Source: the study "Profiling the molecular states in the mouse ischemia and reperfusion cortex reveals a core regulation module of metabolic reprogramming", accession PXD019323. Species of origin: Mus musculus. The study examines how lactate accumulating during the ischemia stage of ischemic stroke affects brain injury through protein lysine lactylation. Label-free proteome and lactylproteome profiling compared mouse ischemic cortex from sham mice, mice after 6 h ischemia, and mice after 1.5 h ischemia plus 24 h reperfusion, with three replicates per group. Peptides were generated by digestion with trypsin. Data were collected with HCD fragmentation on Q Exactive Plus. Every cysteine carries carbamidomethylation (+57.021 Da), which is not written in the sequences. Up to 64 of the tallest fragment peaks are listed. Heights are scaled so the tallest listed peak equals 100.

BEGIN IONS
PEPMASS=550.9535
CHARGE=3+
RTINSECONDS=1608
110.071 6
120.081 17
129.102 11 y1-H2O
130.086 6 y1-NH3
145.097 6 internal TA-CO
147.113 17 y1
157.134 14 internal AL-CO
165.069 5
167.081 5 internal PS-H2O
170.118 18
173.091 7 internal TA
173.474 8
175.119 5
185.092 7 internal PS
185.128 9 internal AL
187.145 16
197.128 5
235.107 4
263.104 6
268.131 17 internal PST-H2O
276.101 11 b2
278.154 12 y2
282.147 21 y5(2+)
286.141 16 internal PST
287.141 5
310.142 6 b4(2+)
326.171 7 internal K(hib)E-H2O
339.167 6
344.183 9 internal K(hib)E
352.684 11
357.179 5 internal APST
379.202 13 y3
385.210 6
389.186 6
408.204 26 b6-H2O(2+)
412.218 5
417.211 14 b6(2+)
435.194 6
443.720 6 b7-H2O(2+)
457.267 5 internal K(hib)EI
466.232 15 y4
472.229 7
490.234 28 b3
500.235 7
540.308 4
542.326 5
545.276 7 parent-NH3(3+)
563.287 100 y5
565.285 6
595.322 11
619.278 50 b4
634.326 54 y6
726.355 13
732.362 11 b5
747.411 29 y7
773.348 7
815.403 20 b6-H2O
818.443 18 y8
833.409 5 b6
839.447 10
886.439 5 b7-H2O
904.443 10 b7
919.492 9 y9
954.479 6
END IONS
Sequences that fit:
  M(ox)QK(hib)EITALAPSTMK (prob. 0.90)
PTMs: oxidation on M1 and hydroxyisobutyrylation on K3
Chemical formula: C70H123N17O24S2
Theoretical neutral mass: 1649.8368 Da
Matched intensity: 74%
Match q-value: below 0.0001
Neutral mass: 1649.839 Da
Stretches of unproven order: M1-Q2